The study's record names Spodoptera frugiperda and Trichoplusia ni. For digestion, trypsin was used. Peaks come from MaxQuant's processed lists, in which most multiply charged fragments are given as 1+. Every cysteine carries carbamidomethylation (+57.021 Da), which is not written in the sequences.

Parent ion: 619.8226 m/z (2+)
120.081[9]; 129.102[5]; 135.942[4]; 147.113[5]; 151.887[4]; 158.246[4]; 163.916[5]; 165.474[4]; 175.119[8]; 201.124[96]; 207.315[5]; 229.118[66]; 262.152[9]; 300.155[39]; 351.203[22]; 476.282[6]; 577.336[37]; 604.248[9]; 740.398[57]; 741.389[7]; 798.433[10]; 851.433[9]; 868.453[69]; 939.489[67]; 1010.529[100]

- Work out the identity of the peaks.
  y1 175.12; a2 201.12; b2 229.12; y2 262.15; b3 300.16; y4 476.28; y5 577.34; y6 740.40; y7-NH3 851.43; y7 868.45; y8 939.49; y9 1010.53

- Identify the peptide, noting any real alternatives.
  DIAAQYTTISR - 99%

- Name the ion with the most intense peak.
  That peak, m/z 1010.529, is y9: the last 9 residues (AAQYTTISR), charge 1+.

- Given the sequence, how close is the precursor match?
  That is an error of +0.3 ppm, since the calculated m/z is 619.8224.

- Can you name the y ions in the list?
  y1, y2, y4, y5, y6, y7, y8 and y9.

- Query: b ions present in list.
  b2 and b3.